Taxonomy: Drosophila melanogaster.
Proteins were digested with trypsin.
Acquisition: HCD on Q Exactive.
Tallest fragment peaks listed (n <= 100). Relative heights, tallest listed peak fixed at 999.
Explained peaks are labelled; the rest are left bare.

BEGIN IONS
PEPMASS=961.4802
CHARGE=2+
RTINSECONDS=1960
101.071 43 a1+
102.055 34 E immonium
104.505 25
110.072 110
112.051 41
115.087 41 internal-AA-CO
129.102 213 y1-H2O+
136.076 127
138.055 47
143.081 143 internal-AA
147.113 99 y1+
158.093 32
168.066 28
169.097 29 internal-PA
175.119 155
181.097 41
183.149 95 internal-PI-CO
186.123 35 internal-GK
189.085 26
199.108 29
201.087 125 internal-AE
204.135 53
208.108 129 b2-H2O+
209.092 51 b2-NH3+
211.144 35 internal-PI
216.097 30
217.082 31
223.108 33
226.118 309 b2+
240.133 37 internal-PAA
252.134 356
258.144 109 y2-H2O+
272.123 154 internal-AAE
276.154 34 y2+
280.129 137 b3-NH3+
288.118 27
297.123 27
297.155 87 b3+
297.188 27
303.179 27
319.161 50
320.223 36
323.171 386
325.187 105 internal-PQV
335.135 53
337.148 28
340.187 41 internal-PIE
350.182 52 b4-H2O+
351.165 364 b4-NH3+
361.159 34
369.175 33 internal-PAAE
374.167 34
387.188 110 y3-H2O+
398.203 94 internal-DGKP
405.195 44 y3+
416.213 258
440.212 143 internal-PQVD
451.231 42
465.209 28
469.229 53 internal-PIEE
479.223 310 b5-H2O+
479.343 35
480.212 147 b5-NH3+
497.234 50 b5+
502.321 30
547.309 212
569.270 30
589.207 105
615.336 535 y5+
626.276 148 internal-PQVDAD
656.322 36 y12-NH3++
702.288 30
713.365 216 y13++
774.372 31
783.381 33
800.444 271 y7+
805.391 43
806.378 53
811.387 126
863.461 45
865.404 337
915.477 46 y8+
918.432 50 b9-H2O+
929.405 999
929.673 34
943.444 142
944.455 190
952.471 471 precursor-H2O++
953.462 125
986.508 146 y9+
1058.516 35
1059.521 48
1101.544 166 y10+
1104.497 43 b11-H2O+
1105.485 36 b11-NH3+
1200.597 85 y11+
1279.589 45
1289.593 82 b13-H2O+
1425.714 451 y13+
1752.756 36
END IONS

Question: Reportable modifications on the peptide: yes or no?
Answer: None to report.

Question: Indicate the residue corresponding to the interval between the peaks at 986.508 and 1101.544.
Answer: The match is aspartate (D): gap 115.036, residue mass 115.027.

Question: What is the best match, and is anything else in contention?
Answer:
  QPAAEPQVDADGKPIEEK (confident, 99%)

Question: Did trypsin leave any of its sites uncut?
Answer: No site was missed.

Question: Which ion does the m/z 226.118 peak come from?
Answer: m/z 226.118 is identified as b2+, representing the first 2 residues (QP), charge 1+.

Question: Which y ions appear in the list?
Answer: y1, y2, y3, y5, y7, y8, y9, y10, y11 and y13.

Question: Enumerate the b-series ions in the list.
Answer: b2, b3 and b5.